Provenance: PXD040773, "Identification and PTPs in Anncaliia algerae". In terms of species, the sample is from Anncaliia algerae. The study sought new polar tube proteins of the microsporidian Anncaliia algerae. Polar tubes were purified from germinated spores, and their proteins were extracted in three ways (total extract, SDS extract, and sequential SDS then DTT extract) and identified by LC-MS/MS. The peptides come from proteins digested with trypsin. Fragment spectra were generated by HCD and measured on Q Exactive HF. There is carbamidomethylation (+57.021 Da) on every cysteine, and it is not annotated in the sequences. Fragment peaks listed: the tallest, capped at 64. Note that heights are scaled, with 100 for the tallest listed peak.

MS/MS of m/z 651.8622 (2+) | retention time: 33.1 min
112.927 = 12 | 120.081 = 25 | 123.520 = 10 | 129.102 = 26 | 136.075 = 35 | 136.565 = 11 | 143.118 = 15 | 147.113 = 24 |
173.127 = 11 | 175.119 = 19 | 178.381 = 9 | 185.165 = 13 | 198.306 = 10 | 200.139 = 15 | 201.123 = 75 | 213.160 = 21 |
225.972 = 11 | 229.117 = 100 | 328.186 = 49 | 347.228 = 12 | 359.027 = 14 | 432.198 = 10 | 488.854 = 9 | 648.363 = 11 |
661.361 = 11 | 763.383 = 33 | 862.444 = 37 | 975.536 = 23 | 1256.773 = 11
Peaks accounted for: 147.113 y_1 +K, 347.228 y_3 +SI, 648.363 y_6 +ETA, 763.383 y_7 +D, 862.444 y_8 +V, 975.536 y_9 +L, 229.117 b_2 +DL, 328.186 b_3 +V, 129.102 y_1-H2O, 201.123 a_2, 185.165 int LV-CO, 213.160 int LV
Candidate sequences: {"DLVLVDETASIK": "confident, 99%"}
Elemental formula: C57H99N13O21
Backbone bonds with an ion: 7 of 11
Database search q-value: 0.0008
Source protein: Replication protein A subunit (H312_01009, A0A059F3P7)
Location: 363-374
Protein's organism: Anncaliia algerae
Observed mass: 1301.710 Da
Order not fixed by the main ion series: D1-L2, E7-A9, S10-I11